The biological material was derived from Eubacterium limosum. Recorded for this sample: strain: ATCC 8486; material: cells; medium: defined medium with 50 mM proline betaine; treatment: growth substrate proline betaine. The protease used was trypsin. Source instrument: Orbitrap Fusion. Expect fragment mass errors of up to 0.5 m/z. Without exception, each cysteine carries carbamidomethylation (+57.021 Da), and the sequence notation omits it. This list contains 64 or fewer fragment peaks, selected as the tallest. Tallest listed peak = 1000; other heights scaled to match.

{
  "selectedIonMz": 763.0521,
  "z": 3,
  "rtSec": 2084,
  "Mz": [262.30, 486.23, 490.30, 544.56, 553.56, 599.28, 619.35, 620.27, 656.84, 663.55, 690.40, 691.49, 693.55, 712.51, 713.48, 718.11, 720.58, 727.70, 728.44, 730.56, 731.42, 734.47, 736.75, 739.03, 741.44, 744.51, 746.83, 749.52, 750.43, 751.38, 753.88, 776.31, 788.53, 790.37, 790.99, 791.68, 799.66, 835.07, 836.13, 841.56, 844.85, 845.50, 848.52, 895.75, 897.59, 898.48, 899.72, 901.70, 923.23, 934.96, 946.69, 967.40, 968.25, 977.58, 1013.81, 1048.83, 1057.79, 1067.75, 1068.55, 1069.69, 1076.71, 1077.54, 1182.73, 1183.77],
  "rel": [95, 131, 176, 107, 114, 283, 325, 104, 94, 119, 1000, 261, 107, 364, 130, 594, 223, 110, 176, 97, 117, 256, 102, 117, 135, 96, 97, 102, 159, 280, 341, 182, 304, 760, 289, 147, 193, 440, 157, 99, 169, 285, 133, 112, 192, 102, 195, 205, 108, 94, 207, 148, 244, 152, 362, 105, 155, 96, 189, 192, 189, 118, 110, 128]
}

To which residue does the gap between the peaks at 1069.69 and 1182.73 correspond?
The two peaks differ by 113.04; this matches leucine or isoleucine (L/I), residue mass 113.08.

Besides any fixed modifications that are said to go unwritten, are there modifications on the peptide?
No, none to report.

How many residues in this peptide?
Length: 21 residues.

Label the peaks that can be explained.
690.40: y6, 790.37: b15-18^2+, 835.07: b16^2+, 712.51: b7, 1013.81: b19^2+, 619.35: y5, 788.53: y14^2+, 691.49: y6 M+1, 720.58: b13^2+, 901.70: y16^2+, 899.72: b17^2+, 799.66: b15^2+, 1069.69: b10, 490.30: y4, 977.58: y9, 848.52: y8, 486.23: b5, 713.48: b7 M+1, 553.56: y10^2+, 1182.73: b11, 620.27: y5 M+1, 262.30: y2

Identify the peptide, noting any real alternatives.
  DVTGLIIDQNIQESAAEDISR [secure]

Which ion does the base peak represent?
The ion y6 gives the peak at m/z 690.40; it corresponds to the last 6 residues (AEDISR), charge 1+.